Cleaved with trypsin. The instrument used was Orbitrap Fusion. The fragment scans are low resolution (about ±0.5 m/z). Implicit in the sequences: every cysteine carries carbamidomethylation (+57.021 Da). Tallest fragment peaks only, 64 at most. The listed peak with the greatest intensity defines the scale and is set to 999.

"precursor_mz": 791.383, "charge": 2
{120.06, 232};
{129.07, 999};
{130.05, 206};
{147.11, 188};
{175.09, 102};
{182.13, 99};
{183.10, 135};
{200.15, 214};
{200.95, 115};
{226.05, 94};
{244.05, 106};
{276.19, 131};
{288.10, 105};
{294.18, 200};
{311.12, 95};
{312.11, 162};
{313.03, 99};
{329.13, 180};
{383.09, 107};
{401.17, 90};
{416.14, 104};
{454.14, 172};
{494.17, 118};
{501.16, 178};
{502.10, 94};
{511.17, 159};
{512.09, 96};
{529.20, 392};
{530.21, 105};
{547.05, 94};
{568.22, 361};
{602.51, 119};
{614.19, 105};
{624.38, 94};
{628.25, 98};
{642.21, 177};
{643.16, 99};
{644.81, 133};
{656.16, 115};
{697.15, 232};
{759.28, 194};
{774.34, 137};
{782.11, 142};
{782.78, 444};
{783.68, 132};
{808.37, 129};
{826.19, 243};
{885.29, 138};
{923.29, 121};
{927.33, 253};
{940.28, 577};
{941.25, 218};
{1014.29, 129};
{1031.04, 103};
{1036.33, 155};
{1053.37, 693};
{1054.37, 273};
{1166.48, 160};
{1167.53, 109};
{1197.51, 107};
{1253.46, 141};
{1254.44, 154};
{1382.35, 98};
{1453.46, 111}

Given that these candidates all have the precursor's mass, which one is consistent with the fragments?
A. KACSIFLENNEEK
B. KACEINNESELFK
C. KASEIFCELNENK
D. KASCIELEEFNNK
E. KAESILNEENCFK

Option E.

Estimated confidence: 99%
Interpreted peaks:
120.06,Imm-F
129.07,y1-H2O
147.11,y1
182.13,b2-H2O
183.10,b2-NH3
200.15,b2
294.18,y2
311.12,b3-H2O
312.11,b3-NH3
329.13,b3
416.14,b4
454.14,y3
501.16,a5
511.17,b5-H2O
529.20,b5
530.21,b5 M+1
568.22,y4
624.38,b6-H2O
642.21,b6
643.16,b6 M+1
697.15,y5
782.78,p-H2O++
826.19,y6
885.29,b8
923.29,y7-NH3
940.28,y7
941.25,y7 M+1
1036.33,y8-NH3
1053.37,y8
1054.37,y8 M+1
1166.48,y9
1167.53,y9 M+1
1253.46,y10
1453.46,y12